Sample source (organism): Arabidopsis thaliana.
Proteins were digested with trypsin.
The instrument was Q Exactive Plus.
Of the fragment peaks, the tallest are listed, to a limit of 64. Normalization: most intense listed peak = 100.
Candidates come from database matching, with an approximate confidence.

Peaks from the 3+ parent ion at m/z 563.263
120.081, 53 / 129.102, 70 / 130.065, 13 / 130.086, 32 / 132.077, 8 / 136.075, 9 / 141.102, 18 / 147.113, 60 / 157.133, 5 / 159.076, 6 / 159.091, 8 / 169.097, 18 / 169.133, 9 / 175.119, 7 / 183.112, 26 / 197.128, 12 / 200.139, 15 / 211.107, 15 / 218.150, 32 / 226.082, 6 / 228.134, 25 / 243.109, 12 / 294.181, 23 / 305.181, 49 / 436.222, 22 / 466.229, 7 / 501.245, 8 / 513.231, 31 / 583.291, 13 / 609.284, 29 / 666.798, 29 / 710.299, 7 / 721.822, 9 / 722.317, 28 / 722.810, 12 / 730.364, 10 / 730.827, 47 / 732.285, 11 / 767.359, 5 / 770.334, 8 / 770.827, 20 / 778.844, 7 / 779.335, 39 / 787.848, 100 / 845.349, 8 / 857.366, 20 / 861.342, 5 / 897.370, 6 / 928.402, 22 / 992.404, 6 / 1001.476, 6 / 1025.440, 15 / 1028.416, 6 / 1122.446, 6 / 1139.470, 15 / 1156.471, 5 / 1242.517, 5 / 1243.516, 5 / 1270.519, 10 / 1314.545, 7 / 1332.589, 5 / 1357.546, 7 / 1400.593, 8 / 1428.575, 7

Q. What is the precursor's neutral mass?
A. Multiplying (m/z − 1.00728) by 3 gives a neutral mass of 1686.767 Da.

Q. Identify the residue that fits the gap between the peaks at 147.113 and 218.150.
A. Delta = 71.037; match: alanine (A) (residue mass 71.037).

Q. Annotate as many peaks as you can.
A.
imm. F: 120.081
y1-H2O: 129.102
y1-NH3: 130.086
y1: 147.113
int SA: 159.076
a2: 200.139
b2-NH3: 211.107
y2: 218.150
b2: 228.134
int NQ: 243.109
y3: 305.181
y4: 436.222
y8 2+: 501.245
y5: 583.291
y10 2+: 609.284
y11 2+: 666.798
y12-H2O 2+: 721.822
y12-NH3 2+: 722.317
y6: 730.364
y12 2+: 730.827
y13-H2O 2+: 778.844
y13-NH3 2+: 779.335
y13 2+: 787.848
y11: 1332.589

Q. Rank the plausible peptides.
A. INQDTDRDFFMSAK
Assignment confidence: near certain, 99%
Also possible: none
Probably co-isolated: VPAFEDGDFK, charge 2, m/z 562.77; its peaks: b2 197.128, y2 294.181, y4 466.229, y6 710.299, y7 857.366, y8 928.402